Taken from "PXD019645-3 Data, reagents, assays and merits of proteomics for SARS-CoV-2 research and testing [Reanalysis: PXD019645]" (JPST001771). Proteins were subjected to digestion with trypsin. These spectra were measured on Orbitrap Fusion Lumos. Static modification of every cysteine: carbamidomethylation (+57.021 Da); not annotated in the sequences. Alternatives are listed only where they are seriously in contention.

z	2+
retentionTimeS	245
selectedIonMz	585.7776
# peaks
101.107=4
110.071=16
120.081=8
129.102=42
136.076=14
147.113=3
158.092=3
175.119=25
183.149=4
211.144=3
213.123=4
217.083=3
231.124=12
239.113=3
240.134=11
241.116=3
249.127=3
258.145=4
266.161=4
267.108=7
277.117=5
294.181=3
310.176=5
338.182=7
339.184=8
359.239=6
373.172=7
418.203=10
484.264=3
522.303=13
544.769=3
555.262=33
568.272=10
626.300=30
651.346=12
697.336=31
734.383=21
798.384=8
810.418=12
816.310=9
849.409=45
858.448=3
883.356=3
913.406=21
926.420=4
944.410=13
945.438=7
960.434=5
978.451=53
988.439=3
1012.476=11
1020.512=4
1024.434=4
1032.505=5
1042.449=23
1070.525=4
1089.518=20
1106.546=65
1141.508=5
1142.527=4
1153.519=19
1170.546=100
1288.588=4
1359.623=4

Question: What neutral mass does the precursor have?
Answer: The neutral mass is 1169.541 Da, from (m/z − 1.00728) × 2.

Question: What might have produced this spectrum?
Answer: KEDM[Oxidation]EYALR (prob. 99%)

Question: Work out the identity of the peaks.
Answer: 1170.546 parent; 978.451 y8-CH4SO; 849.409 y7-CH4SO; 175.119 y1; 1042.449 y8; 734.383 y6-CH4SO; 913.406 y7; 136.076 Imm-Y; 522.303 y4; 651.346 y5; 240.134 b2-H2O; 798.384 y6; 373.172 b3; 359.239 y3; 258.145 b2; 1024.434 y8-H2O; 101.107 a1; 241.116 b2-NH3; 883.356 b7; 158.092 y1-NH3

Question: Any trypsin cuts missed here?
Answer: Uncut after K1; total 1.

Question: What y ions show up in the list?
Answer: y1, y3, y4, y5, y6, y7 and y8.